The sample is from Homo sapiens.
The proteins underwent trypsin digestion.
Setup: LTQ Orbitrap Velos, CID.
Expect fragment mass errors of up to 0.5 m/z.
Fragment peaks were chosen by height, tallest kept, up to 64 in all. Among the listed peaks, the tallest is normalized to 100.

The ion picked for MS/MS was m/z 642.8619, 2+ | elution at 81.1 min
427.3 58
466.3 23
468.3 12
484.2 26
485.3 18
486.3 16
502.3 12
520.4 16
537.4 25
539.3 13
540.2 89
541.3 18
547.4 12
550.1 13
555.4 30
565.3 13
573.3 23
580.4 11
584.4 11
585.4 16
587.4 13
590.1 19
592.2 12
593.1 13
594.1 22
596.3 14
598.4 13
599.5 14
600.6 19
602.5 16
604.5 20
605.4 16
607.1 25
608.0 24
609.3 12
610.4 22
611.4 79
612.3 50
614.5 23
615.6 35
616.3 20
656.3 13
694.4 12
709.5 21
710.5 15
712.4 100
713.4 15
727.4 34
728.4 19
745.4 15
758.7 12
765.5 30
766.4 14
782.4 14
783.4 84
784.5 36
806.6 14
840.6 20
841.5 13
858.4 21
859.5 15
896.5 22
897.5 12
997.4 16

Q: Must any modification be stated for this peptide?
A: Yes, list a heavy SILAC label on R12.

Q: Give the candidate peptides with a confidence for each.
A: {"SSLTLATAINQR[+10.0083]": 0.99}

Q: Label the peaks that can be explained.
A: y3 at 427.3; b5-H2O at 484.2; b5 at 502.3; y4 at 540.2; y4 iso1 at 541.3; b6-H2O at 555.4; b6 at 573.3; y11^2 at 599.5; y5 at 611.4; b7-H2O at 656.3; y6-H2O at 694.4; y6 at 712.4; y6 iso1 at 713.4; b8-H2O at 727.4; b8-H2O iso1 at 728.4; b8 at 745.4; y7 at 783.4; y7 iso1 at 784.5; b9 at 858.4; y8 at 896.5; y8 iso1 at 897.5

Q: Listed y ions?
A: y3, y4, y5, y6, y7, y8 and y11.

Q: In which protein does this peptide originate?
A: E3 ubiquitin-protein ligase RNF213 (RNF213, Q63HN8), residues 1532 to 1543.

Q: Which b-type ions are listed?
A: b5, b6, b8 and b9.

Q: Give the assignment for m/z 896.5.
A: mz=896.5; ion=y8; description=the last 8 residues (LATAINQR), charge 1+